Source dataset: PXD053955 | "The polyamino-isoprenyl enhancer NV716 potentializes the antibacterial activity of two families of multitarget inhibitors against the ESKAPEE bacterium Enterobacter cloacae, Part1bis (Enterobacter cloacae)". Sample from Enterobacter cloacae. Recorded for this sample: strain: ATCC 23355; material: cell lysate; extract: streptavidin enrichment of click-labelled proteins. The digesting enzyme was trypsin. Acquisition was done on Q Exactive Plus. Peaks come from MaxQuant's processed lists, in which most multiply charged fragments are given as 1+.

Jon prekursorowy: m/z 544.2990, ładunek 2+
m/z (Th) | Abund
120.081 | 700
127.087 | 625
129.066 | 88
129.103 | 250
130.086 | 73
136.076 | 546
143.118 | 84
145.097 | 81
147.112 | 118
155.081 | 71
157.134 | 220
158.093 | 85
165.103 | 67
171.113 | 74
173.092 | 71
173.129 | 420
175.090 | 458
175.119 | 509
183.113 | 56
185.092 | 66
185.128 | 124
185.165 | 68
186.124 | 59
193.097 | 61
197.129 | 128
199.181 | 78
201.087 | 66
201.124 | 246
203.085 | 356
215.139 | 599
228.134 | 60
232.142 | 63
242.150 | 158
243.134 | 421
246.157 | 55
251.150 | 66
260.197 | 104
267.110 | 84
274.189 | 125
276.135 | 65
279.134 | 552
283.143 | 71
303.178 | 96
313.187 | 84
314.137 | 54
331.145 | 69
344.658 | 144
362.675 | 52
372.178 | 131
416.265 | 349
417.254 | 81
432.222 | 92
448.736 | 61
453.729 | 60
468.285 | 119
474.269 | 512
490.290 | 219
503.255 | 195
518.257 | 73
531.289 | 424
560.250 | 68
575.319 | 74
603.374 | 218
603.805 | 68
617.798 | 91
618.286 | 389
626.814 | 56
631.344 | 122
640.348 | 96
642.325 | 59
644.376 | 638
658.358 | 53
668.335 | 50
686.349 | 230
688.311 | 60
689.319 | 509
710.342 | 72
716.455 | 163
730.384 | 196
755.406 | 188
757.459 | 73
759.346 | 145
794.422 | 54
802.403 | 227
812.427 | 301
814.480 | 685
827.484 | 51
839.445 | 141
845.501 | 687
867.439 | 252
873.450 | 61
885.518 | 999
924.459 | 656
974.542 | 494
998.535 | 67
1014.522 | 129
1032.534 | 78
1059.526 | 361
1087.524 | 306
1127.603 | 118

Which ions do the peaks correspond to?
ion	m/z
y1 +R	175.12
y2 +A	246.16
y4 +GI	416.27
y5 +D	531.29
y6 +I	644.38
y7 +L	757.46
y8 +G	814.48
y9 +A	885.52
b2 +AM	203.09
b4 +AG	331.15
y1-NH3	158.09
a2	175.09
int AGL	242.15

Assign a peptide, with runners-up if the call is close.
AMAGLIDGIAR
Match confidence: 99%